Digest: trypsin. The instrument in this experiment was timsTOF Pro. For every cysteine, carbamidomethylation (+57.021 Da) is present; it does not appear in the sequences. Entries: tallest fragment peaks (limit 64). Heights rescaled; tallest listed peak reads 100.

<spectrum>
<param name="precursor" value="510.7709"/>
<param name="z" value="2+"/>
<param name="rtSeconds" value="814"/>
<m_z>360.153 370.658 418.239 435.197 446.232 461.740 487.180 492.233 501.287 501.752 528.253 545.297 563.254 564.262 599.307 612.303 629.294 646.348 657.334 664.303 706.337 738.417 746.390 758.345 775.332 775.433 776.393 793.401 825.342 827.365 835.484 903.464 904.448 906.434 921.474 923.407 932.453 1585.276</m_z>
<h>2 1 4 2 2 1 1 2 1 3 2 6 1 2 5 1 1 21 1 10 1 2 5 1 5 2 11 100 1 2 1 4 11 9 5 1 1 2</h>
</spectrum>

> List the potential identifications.
VQFTVNGQK
Estimated probability: 99%

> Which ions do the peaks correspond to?
446.232 (y4) | 545.297 (y5) | 646.348 (y6) | 746.390 (b7) | 776.393 (y7-NH3) | 903.464 (y8-H2O) | 904.448 (y8-NH3) | 921.474 (y8)

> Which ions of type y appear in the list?
y4, y5, y6 and y8.

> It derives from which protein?
LNS2/PITP domain-containing protein (PDIGIT_LOCUS13021, A0A9W4USB6), residues 61 to 69.

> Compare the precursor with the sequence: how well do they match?
theoretical_mz=510.7773; error=-12.5 ppm.